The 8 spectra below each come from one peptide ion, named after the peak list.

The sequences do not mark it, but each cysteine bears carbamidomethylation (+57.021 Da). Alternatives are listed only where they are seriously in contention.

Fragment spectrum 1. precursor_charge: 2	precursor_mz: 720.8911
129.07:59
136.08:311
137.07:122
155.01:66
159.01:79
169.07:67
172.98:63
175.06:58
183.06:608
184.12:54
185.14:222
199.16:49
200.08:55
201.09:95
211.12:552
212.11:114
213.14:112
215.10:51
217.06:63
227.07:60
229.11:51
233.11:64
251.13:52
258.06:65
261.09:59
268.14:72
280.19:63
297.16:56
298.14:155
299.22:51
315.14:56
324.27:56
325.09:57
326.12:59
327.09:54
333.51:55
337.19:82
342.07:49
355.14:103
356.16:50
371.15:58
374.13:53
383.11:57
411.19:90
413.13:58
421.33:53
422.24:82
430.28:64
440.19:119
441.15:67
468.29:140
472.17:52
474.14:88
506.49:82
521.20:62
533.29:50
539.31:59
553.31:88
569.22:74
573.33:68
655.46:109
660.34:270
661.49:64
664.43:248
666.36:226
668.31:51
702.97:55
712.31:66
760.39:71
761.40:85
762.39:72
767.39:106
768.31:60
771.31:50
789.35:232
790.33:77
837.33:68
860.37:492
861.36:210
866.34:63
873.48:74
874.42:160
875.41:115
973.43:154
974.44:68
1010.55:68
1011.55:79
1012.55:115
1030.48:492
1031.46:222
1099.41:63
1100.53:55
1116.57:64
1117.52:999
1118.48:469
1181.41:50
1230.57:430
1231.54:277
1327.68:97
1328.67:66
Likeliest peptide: LPLSGLAESVGMTR[Label:13C(6)15N(4)], probability 99%
Calculated monoisotopic mass: 1439.7682 Da
Share of listed intensity explained: 58%
Organism: Homo sapiens
Stretches of unproven order: G11-T13
Identified fragments: a2 at 183.06 | y1 at 185.14 | b2 at 211.12 | y2-18 at 268.14 | b3 at 324.27 | b4 at 411.19 | a5 at 440.19 | b5 at 468.29 | y4 at 474.14 | a6 at 553.31 | y5 at 573.33 | y13-18^2+ at 655.46 | y6 at 660.34 | y6 isotope at 661.49 | y13^2+ at 664.43 | y7-18 at 771.31 | y7 at 789.35 | y7 isotope at 790.33 | y8 at 860.37 | y8 isotope at 861.36 | y9 at 973.43 | y9 isotope at 974.44 | y10-18 at 1012.55 | y10 at 1030.48 | y10 isotope at 1031.46 | y11 at 1117.52 | y11 isotope at 1118.48 | y12 at 1230.57 | y12 isotope at 1231.54 | y13 at 1327.68 | y13 isotope at 1328.67

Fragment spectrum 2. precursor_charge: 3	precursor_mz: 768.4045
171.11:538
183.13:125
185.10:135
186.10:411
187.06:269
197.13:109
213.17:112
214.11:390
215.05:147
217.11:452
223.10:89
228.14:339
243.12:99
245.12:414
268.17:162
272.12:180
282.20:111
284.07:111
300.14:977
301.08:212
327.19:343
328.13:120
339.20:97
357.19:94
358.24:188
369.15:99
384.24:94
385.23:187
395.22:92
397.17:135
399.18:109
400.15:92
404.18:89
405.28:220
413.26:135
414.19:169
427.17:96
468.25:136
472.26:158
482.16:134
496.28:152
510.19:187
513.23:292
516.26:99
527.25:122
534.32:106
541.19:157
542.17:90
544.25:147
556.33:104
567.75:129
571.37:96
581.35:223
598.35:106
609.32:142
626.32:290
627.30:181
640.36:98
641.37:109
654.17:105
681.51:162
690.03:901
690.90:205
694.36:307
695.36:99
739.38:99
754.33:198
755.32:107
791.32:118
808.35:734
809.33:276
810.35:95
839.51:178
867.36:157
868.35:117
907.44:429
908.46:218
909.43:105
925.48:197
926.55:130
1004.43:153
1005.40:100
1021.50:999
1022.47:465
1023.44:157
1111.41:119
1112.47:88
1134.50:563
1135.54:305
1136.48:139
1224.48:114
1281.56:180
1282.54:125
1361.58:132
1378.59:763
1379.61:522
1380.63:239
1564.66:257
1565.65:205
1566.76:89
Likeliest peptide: LGEINVIGEPFLNVNCEHIK[Label:13C(6)15N(2)], probability 99%
Calculated monoisotopic mass: 2302.1871 Da
Share of listed intensity explained: 55%
Organism: Homo sapiens
Stretches of unproven order: L1-G2, I19-K20
Identified fragments: b2 at 171.11 | y2 at 268.17 | a3 at 272.12 | b3 at 300.14 | a4 at 385.23 | b4-18 at 395.22 | y3 at 405.28 | b4 at 413.26 | b5-17 at 510.19 | y4-18 at 516.26 | b5 at 527.25 | y4 at 534.32 | y9^2+ at 567.75 | a6 at 598.35 | b6-17 at 609.32 | b6 at 626.32 | y10^2+ at 641.37 | y11^2+ at 690.03 | y5 at 694.36 | y5 isotope at 695.36 | b7 at 739.38 | y12^2+ at 754.33 | y6-17 at 791.32 | y6 at 808.35 | y6 isotope at 809.33 | y14^2+ at 839.51 | y7 at 907.44 | b9 at 925.48 | b9 isotope at 926.55 | y8-17 or b10-18 at 1004.43 | y8 at 1021.50 | y8 isotope at 1022.47 | y9 at 1134.50 | y9 isotope at 1135.54 | y10 at 1281.56 | y10 isotope at 1282.54 | y11 at 1378.59 | y11 isotope at 1379.61 | y13 at 1564.66 | y13 isotope at 1565.65

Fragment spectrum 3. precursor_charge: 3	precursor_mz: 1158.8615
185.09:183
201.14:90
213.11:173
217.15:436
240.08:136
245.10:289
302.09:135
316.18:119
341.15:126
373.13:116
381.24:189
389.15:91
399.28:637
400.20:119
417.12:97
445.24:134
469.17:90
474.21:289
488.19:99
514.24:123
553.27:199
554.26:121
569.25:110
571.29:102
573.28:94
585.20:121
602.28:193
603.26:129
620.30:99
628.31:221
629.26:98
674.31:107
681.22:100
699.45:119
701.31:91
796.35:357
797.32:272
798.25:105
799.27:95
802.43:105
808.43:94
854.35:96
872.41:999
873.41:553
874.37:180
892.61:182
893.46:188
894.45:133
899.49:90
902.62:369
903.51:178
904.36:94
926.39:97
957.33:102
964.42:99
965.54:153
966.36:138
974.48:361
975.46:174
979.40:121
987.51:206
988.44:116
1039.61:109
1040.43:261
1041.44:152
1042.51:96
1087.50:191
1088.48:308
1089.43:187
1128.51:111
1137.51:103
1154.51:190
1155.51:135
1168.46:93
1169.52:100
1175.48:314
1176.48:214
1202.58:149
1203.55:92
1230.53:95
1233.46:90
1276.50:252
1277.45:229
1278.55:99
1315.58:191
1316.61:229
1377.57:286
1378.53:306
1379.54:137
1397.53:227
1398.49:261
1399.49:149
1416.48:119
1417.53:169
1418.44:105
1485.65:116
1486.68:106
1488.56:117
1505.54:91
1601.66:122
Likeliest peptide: GADPFK[Label:13C(6)15N(2)]GDPFQNDPFAEQQTTSTDPFGGDPFK[Label:13C(6)15N(2)], probability 99%
Calculated monoisotopic mass: 3473.5659 Da
Share of listed intensity explained: 46%
Organism: Homo sapiens
Stretches of unproven order: G1-P4, K6-G7, N12-D13, P14-Q18, P25-F26, F31-K32
Identified fragments: y2 at 302.09 | b4 at 341.15 | y3-18 at 381.24 | y3 at 399.28 | y3 isotope at 400.20 | b5 at 488.19 | y4 at 514.24 | y5-18 at 553.27 | y5 at 571.29 | y6 at 628.31 | y6 isotope at 629.26 | b7 at 681.22 | b13^2+ at 699.45 | b8 at 796.35 | y8 at 872.41 | y8 isotope at 873.41 | b9 at 893.46 | b9 isotope at 894.45 | y9 at 987.51 | y9 isotope at 988.44 | y19^2+ at 1039.61 | b10 at 1040.43 | b10 isotope at 1041.44 | y10 at 1088.48 | y10 isotope at 1089.43 | y21^2+ at 1154.51 | b11 at 1168.46 | y11 at 1175.48 | y11 isotope at 1176.48 | y12 at 1276.50 | y12 isotope at 1277.45 | y13 at 1377.57 | y13 isotope at 1378.53 | b13 or y25^2+ at 1397.53 | y14 at 1505.54

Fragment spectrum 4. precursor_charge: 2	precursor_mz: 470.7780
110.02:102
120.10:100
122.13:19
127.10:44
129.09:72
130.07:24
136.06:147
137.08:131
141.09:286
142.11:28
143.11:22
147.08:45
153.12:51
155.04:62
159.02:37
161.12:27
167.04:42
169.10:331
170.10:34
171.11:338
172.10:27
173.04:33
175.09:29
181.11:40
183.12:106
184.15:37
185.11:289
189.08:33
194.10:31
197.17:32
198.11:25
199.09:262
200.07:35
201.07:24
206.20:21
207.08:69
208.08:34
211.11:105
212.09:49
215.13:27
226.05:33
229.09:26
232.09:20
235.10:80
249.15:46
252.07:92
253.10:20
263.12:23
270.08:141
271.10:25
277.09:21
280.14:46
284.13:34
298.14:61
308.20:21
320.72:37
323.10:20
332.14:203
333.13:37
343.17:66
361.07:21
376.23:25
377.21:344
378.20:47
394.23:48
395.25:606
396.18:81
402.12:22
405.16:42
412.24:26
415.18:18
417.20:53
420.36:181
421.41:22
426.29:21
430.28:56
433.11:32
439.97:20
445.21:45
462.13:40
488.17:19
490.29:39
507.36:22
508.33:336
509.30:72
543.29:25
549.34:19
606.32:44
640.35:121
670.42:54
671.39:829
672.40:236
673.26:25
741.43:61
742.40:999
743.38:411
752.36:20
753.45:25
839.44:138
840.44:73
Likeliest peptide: TPAYIPIR[Label:13C(6)15N(4)], probability 99%
Calculated monoisotopic mass: 939.5417 Da
Share of listed intensity explained: 60%
Organism: Homo sapiens
Stretches of unproven order: none
Identified fragments: Imm-Y at 136.06 | a2 at 171.11 | b2-18 at 181.11 | y1 at 185.11 | b2 at 199.09 | b3-18 at 252.07 | b3 at 270.08 | y2-18 at 280.14 | y2 at 298.14 | y3-18 at 377.21 | y3 at 395.25 | y3 isotope at 396.18 | b4-18 at 415.18 | y7^2+ at 420.36 | b4 at 433.11 | y4 at 508.33 | y4 isotope at 509.30 | y5 at 671.39 | y5 isotope at 672.40 | y6 at 742.40 | y6 isotope at 743.38 | y7 at 839.44 | y7 isotope at 840.44

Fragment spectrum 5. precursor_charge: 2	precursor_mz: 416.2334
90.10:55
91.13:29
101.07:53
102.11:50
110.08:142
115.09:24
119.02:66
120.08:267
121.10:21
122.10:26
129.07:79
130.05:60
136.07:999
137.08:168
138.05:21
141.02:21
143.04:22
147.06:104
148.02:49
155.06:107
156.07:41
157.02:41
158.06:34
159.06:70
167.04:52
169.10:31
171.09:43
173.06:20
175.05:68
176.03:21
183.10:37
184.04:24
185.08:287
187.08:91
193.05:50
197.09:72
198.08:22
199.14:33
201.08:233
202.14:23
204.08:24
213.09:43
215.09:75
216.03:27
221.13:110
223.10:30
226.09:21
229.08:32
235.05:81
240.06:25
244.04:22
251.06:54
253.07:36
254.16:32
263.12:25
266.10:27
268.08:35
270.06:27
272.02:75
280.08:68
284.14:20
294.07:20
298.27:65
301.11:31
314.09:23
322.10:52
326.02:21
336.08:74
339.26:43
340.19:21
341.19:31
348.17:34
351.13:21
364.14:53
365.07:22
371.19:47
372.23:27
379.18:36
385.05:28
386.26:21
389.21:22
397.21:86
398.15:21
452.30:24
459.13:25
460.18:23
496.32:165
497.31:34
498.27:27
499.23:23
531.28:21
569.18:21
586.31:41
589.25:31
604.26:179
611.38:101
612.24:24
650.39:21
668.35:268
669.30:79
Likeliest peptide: YGDVVLR[Label:13C(6)15N(4)], probability 99%
Calculated monoisotopic mass: 830.4526 Da
Share of listed intensity explained: 21%
Organism: Homo sapiens
Stretches of unproven order: none
Identified fragments: y1 at 185.08 | a2 at 193.05 | b2 at 221.13 | y2 at 298.27 | b3 at 336.08 | y3 at 397.21 | y3 isotope at 398.15 | y4 at 496.32 | y4 isotope at 497.31 | y5 at 611.38 | y5 isotope at 612.24 | y6-18 at 650.39 | y6 at 668.35 | y6 isotope at 669.30

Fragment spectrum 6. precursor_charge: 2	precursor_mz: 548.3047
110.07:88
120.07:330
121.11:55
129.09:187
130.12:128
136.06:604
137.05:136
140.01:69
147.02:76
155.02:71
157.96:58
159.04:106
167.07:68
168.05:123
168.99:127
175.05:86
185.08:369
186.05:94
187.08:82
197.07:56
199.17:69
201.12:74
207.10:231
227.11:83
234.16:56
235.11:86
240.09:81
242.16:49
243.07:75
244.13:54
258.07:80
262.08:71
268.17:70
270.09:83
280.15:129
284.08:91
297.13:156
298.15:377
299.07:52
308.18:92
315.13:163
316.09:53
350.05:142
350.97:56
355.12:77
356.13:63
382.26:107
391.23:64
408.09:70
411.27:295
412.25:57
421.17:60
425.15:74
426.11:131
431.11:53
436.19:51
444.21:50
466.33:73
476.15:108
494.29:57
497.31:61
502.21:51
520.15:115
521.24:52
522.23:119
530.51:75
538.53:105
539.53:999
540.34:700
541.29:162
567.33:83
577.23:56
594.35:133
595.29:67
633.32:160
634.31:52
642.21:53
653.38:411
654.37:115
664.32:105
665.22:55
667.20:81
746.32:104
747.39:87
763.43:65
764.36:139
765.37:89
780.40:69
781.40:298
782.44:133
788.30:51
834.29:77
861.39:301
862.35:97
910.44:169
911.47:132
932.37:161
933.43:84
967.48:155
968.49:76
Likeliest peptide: QGEQIEIIR[Label:13C(6)15N(4)], probability 99%
Calculated monoisotopic mass: 1094.5959 Da
Share of listed intensity explained: 44%
Organism: Homo sapiens
Stretches of unproven order: none
Identified fragments: a2 at 157.96 | y1-18 at 167.07 | b2-18 or y1-17 at 168.05 | b2-17 at 168.99 | y1 at 185.08 | b2 at 186.05 | y2-18 at 280.15 | b3-18 at 297.13 | y2 at 298.15 | b3 at 315.13 | y6^2+ at 391.23 | y3 at 411.27 | y3 isotope at 412.25 | b4-18 at 425.15 | b4-17 at 426.11 | p-18^2+ at 539.53 | y4 at 540.34 | y4 isotope at 541.29 | y5 at 653.38 | y5 isotope at 654.37 | b6-18 at 667.20 | y6-18 at 763.43 | b7-18 at 780.40 | y6 at 781.40 | y6 isotope at 782.44 | y7 at 910.44 | y8 at 967.48 | y8 isotope at 968.49

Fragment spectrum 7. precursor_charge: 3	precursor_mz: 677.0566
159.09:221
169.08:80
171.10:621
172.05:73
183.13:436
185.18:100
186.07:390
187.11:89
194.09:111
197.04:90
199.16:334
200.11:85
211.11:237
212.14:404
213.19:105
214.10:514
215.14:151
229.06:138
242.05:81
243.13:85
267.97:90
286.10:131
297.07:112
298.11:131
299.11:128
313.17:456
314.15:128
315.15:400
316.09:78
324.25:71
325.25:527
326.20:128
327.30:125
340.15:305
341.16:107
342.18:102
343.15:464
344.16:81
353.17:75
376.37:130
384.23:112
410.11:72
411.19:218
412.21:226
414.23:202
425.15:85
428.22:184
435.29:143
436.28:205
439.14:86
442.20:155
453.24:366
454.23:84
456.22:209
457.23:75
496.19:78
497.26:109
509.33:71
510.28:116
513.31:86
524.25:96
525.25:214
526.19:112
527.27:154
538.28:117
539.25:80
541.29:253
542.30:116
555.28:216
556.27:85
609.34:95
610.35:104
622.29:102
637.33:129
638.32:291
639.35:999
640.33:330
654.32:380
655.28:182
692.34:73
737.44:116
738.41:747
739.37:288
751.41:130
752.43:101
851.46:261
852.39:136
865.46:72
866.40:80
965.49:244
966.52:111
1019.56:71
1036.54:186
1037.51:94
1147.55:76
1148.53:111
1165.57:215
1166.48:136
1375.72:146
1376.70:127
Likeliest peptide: VVNVELPIEANLVWQLGK[Label:13C(6)15N(2)], probability 99%
Calculated monoisotopic mass: 2028.1499 Da
Share of listed intensity explained: 50%
Organism: Homo sapiens
Stretches of unproven order: A10-N11, G17-K18
Identified fragments: Imm-W at 159.09 | a2 at 171.10 | y2-18 at 194.09 | b2 at 199.16 | y2 at 212.14 | b3 at 313.17 | y3 at 325.25 | a4 at 384.23 | b4 at 412.21 | y4-18 at 435.29 | y4-17 at 436.28 | y4 at 453.24 | y4 isotope at 454.23 | b9^2+ at 497.26 | a5 at 513.31 | b5 at 541.29 | b5 isotope at 542.30 | y5-17 at 622.29 | b6-17 or b12-18^2+ at 637.33 | y5 at 639.35 | y5 isotope at 640.33 | b6 at 654.32 | b6 isotope at 655.28 | y6 at 738.41 | y6 isotope at 739.37 | b7 at 751.41 | y7 at 851.46 | y7 isotope at 852.39 | y8 or y17^2+ at 965.49 | y9-17 at 1019.56 | y9 at 1036.54 | y9 isotope at 1037.51 | y10-18 at 1147.55 | y10 at 1165.57 | y10 isotope at 1166.48 | y12 at 1375.72 | y12 isotope at 1376.70

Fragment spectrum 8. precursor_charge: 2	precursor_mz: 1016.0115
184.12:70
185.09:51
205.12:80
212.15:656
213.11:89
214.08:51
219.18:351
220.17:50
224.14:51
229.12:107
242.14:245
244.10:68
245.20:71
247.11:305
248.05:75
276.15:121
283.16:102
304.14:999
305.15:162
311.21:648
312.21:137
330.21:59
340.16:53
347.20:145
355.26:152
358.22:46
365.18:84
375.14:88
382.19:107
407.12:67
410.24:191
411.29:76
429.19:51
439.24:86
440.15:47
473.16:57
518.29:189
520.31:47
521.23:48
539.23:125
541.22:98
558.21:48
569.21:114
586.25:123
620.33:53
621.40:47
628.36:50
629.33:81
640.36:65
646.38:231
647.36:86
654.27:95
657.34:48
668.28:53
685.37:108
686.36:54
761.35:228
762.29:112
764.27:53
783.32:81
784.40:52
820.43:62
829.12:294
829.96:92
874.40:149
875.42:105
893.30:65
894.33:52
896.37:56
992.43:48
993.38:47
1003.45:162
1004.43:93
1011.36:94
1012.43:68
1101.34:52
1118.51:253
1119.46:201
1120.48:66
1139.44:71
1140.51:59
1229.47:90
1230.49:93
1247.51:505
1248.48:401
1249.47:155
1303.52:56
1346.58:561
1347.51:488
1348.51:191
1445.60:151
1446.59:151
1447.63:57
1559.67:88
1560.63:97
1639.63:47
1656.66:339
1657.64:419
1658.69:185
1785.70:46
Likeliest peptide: VFGAPNVVEDEIDQYLSK[Label:13C(6)15N(2)], probability 99%
Calculated monoisotopic mass: 2030.0088 Da
Share of listed intensity explained: 63%
Organism: Homo sapiens
Stretches of unproven order: V1-F2, S17-K18
Identified fragments: a2 at 219.18 | y2-18 at 224.14 | b2-18 at 229.12 | y2 at 242.14 | b2 at 247.11 | a3 at 276.15 | b3 at 304.14 | a4 at 347.20 | y3 at 355.26 | b4 at 375.14 | y4 at 518.29 | a6 at 558.21 | b6-17 at 569.21 | b6 at 586.25 | y5-18 at 628.36 | y5-17 at 629.33 | y5 at 646.38 | y5 isotope at 647.36 | a7 at 657.34 | b7-17 at 668.28 | b7 at 685.37 | b7 isotope at 686.36 | y6 at 761.35 | y6 isotope at 762.29 | b8 at 784.40 | y14^2+ at 829.12 | y7 at 874.40 | y7 isotope at 875.42 | b9-17 at 896.37 | y8 at 1003.45 | y8 isotope at 1004.43 | b10-17 at 1011.36 | b10-17 isotope at 1012.43 | y9 at 1118.51 | y9 isotope at 1119.46 | b11-18 at 1139.44 | y10-18 at 1229.47 | y10-17 at 1230.49 | y10 at 1247.51 | y10 isotope at 1248.48 | y11 at 1346.58 | y11 isotope at 1347.51 | y12 at 1445.60 | y12 isotope at 1446.59 | y13 at 1559.67 | y13 isotope at 1560.63 | y14 at 1656.66 | y14 isotope at 1657.64

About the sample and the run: Taxonomy: Homo sapiens. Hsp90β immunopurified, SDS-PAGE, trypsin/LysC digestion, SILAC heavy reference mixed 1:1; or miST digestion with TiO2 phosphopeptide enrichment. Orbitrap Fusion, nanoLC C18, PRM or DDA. Acquisition was done on Orbitrap Fusion. Fragment tolerance: 0.5 m/z.